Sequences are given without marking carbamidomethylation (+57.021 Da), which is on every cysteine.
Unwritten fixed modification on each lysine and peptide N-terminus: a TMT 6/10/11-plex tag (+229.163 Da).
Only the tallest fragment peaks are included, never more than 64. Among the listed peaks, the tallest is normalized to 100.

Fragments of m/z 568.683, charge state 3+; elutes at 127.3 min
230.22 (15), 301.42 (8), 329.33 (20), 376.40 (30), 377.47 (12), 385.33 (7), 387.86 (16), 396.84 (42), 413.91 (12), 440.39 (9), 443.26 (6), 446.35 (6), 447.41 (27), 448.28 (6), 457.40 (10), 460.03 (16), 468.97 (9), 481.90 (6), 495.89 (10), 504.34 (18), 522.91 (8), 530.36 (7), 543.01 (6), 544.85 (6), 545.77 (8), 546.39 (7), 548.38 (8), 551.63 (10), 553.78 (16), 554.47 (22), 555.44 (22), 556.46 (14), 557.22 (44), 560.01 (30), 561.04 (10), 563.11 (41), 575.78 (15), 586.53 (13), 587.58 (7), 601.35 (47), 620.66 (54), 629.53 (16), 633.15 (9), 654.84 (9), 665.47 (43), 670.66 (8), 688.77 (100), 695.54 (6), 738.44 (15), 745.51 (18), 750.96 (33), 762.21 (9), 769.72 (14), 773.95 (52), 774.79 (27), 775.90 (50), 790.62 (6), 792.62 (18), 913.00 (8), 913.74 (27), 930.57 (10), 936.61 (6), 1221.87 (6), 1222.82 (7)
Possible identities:
* VPEVTVLEPLK and a sodium ion in place of a proton (+21.982 Da), position not fixed by the fragments: good, 85%
From protein: Obscurin (Obscn, A2AAJ9) | Species: Mus musculus | Precursor neutral mass: 1703.027 Da
Annotation:
mz,ion
688.77,y10(2+)
563.11,precursor-18(3+)
376.40,y1
560.01,b8(2+)
329.33,b1
575.78,y8(2+)
586.53,y3
301.42,a1

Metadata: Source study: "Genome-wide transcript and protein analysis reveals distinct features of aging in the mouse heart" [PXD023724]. Source species: Mus musculus. The protein sample was treated with trypsin for digestion. Acquisition details: instrument Orbitrap Fusion, fragmentation CID. Fragments were measured at unit resolution, so match them within 0.5 m/z.